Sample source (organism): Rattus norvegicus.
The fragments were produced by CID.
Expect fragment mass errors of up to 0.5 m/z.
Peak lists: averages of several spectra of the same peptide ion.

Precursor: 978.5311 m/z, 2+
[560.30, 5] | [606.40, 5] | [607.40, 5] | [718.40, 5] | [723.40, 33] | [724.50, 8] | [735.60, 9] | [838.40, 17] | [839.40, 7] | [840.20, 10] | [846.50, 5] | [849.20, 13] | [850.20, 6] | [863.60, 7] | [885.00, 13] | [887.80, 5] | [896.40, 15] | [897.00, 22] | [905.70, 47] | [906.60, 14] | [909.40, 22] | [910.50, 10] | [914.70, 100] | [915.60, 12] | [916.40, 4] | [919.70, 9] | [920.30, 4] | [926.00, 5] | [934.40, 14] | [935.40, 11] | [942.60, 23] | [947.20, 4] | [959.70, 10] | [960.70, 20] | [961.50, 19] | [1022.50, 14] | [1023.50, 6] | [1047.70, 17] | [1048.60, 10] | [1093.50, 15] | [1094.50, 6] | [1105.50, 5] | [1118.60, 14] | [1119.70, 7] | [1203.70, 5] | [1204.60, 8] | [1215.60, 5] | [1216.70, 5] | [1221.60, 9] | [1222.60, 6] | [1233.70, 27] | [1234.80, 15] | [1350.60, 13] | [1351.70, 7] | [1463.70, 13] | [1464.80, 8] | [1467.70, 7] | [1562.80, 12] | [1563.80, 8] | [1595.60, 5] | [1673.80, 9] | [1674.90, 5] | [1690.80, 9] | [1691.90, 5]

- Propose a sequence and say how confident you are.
  KHQVLEQALADYAQTIK
ID confidence: very high, 99%

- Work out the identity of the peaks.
  560.30 = y5 | 606.40 = b5 | 718.40 = b6-NH3 | 723.40 = y6 | 724.50 = y6 M+1 | 838.40 = y7 | 839.40 = y7 M+1 | 846.50 = b7-NH3 | 863.60 = b7 | 905.70 = b16++ or y16-H2O++ | 909.40 = y8 | 910.50 = y8 M+1 | 914.70 = y16++ | 934.40 = b8 | 935.40 = b8 M+1 | 1022.50 = y9 | 1023.50 = y9 M+1 | 1047.70 = b9 | 1048.60 = b9 M+1 | 1093.50 = y10 | 1094.50 = y10 M+1 | 1118.60 = b10 | 1119.70 = b10 M+1 | 1203.70 = y11-H2O | 1204.60 = y11-NH3 | 1215.60 = b11-H2O | 1216.70 = b11-NH3 | 1221.60 = y11 | 1222.60 = y11 M+1 | 1233.70 = b11 | 1234.80 = b11 M+1 | 1350.60 = y12 | 1351.70 = y12 M+1 | 1463.70 = y13 | 1464.80 = y13 M+1 | 1467.70 = b13 | 1562.80 = y14 | 1563.80 = y14 M+1 | 1673.80 = y15-NH3 | 1674.90 = y15-NH3 M+1 | 1690.80 = y15 | 1691.90 = y15 M+1

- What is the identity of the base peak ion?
  You are looking at y16++ at m/z 914.70, which corresponds to the last 16 residues (HQVLEQALADYAQTIK), charge 2+.

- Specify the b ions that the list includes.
  b5, b7, b8, b9, b10, b11 and b13.